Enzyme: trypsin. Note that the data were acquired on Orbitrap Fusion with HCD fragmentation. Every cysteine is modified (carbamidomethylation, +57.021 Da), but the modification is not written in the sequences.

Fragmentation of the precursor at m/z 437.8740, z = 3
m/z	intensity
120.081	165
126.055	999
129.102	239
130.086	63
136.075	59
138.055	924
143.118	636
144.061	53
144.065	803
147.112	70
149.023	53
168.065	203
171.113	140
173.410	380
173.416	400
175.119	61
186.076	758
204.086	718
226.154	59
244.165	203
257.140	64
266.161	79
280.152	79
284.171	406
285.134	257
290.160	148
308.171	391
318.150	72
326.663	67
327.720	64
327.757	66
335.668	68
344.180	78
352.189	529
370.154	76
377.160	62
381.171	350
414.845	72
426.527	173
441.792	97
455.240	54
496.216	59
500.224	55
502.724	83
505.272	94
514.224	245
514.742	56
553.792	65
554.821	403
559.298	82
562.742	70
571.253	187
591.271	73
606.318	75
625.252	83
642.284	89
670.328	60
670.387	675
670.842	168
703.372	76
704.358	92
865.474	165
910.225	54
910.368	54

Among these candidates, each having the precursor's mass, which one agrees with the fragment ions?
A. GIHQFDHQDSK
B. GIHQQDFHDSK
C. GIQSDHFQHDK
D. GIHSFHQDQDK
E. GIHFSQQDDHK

GIHFSQQDDHK, labeled E. The matched b and y ions number 5 for A, 5 for B, 3 for C, 5 for D and 11 for E.

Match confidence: 99%
Peak annotations: y(1) 147.112; y(2) 284.171; y(4) 514.224; y(5) 642.284; y(8)++ 502.724; y(9)++ 571.253; y(9)+++ 381.171; b(2) 171.113; b(3) 308.171; b(4) 455.240; b(6) 670.328; b(6)++ 335.668; y(1)-H2O 129.102; y(1)-NH3 130.086; y(2)-H2O 266.161; y(4)-H2O 496.216; y(5)-NH3 625.252; y(6)-NH3++ 377.160; y(9)-NH3++ 562.742; b(3)-H2O 290.160; b(6)-H2O++ 326.663; a(2) 143.118; internal HFSQ 500.224; imm(F) 120.081